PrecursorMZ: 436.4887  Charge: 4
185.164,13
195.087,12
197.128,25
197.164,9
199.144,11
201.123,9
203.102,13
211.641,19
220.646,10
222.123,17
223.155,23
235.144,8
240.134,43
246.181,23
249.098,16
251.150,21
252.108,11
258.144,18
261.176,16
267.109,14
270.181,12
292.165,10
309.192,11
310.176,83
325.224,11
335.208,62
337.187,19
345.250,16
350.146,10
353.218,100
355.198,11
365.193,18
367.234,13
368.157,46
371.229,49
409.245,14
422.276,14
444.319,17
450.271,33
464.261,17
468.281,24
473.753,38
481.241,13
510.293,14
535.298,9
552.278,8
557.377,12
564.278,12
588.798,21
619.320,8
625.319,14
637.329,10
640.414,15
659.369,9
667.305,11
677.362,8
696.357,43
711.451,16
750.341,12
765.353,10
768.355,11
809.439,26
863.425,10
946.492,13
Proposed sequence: EKLPVTEHIADTVYK
ID confidence: almost certain
Chemical formula: C79H127N19O25
Mass error: +0.4 ppm
Explained intensity: 59%
Source protein: Phospho-2-dehydro-3-deoxyheptonate aldolase (aroF, Q8KDR4)
Protein positions: 23-37
Observed mass: 1741.926 Da
Order taken from the database: E1-K2, T6-E7, Y14-K15
Ions assigned: b3-H2O = 353.218 | y2 = 310.176 | b3 = 371.229 | int. TEH = 368.157 | y6 = 696.357 | b2-H2O = 240.134 | y8++ = 473.753 | b4-H2O = 450.271 | y7 = 809.439 | int. PV = 197.128 | b4 = 468.281 | int. HI-CO = 223.155 | int. HI = 251.150 | y10++ = 588.798 | b2 = 258.144 | int. EH-H2O = 249.098 | y5 = 625.319 | int. EH = 267.109 | y4 = 510.293 | y3 = 409.245 | int. TEHI = 481.241 | y8 = 946.492 | int. PVTEH = 564.278 | y2-H2O = 292.165 | int. TEH-H2O = 350.146 | int. VT = 201.123 | int. PVTEHI = 677.362
Probably co-isolated: GHGLVADDVVVVK (3+, m/z 436.58): b2 = 195.087 | y2 = 246.181 | b3 = 252.108 | y3 = 345.250 | b4 = 365.193 | y4 = 444.319 | b5 = 464.261 | b6 = 535.298 | b8 = 765.353

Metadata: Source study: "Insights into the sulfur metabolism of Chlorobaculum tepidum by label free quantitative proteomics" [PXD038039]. The sample derives from Chlorobaculum tepidum TLS. Experimental condition: material: whole cell lysate; time: 20 hours post incubation. Protein cleavage by trypsin. How were the ions fragmented? By HCD.